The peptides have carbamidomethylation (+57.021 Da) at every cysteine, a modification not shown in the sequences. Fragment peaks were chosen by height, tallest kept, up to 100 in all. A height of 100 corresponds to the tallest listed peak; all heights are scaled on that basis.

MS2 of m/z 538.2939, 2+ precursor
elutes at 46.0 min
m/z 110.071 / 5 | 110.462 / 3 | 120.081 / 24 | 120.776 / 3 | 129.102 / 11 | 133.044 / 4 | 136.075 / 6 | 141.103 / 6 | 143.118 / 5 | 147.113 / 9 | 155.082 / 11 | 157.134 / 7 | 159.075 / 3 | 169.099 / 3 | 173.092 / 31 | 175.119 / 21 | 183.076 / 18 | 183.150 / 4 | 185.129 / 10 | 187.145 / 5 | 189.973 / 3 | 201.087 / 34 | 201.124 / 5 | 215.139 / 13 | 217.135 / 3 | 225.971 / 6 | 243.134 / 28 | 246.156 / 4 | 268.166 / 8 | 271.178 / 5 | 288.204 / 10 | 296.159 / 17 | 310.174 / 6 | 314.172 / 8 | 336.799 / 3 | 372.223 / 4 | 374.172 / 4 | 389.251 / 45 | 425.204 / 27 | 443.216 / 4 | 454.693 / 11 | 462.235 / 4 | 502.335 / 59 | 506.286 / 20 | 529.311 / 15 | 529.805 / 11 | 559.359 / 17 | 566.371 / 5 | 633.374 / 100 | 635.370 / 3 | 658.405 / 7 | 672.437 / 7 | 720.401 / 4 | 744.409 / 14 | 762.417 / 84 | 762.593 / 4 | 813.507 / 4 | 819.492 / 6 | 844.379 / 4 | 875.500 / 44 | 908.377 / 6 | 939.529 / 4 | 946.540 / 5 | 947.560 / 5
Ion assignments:
- y1, 175.119
- y2, 288.204
- y3, 389.251
- y4, 502.335
- y5, 633.374
- y6, 762.417
- y7, 875.500
- y8, 946.540
- b2, 201.087
- b3, 314.172
- b4, 443.216
- y2-NH3, 271.178
- y3-NH3, 372.223
- y6-H2O, 744.409
- b2-H2O, 183.076
- b3-H2O, 296.159
- b4-H2O, 425.204
- a2, 173.092
- internal-AL-CO, 157.134
- internal-AL, 185.129
- internal-IT-CO, 187.145
- internal-IT, 215.139
- internal-LE, 243.134
- internal-LEM, 374.172
Suggested sequence: EALEMITLR - almost certain
Modified residues: none; Monoisotopic mass: 1074.5743 Da; Explained intensity: 69%; Bonds covered: 8 of 8; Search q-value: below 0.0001; Order not shown by the fragments: none

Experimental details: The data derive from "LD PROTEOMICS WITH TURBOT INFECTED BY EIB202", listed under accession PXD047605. Source organism: Scophthalmus maximus. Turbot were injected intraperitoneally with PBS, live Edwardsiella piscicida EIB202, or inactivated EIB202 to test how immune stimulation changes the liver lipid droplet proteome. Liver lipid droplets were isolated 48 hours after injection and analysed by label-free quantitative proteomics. The sample: material: liver lipid droplets; time: 48 hours post-injection; treatment: PBS injection (control). The protein sample was treated with trypsin for digestion. How were the spectra acquired? On Q Exactive HF, using HCD.